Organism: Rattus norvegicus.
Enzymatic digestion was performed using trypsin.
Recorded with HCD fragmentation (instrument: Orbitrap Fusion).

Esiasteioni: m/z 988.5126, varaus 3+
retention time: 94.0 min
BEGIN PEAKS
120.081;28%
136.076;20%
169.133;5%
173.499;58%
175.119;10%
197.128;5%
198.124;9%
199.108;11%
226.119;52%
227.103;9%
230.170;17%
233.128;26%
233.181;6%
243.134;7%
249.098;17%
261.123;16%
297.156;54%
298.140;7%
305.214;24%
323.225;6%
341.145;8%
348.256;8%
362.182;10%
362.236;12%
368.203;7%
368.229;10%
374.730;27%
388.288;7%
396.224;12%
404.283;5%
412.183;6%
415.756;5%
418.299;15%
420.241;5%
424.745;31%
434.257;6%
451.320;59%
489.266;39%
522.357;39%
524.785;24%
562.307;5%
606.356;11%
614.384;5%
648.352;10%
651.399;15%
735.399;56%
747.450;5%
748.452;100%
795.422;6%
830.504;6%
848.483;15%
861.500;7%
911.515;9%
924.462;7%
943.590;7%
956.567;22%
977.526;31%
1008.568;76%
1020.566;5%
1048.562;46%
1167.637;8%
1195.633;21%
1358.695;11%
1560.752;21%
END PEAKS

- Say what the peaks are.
  y1 at 451.32, y2 at 522.36, y3 at 651.40, y4 at 748.45, y4^2+ at 374.73, y5 at 911.52, y6 at 1008.57, b1 at 362.24, b3 at 606.36, b4 at 735.40, b5 at 848.48, b6 at 977.53, b7 at 1048.56, b8 at 1195.63, b9 at 1358.70, b11 at 1560.75, a7 at 1020.57, a8 at 1167.64, internal-VP-CO at 169.13, internal-VP at 197.13, internal-PQ-CO at 198.12, internal-PE-CO at 199.11, internal-PQ at 226.12, internal-PE at 227.10, internal-PY-CO at 233.13, internal-EL at 243.13, internal-PY at 261.12, internal-PQA at 297.16, internal-PEA at 298.14, internal-DPQ at 341.15, internal-PQAV at 396.22, internal-DPQA at 412.18, imm F at 120.08, imm Y at 136.08, whole tag at 305.21

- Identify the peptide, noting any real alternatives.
    [TMTpro]-GPFELEAFYSDPQAVPYPEAK[TMTpro] (prob. 0.99)

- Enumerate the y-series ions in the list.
  y1, y2, y3, y4, y5 and y6.

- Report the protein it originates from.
  Heat shock protein 105 kDa (Hsph1, Q66HA8), residues 438 to 458.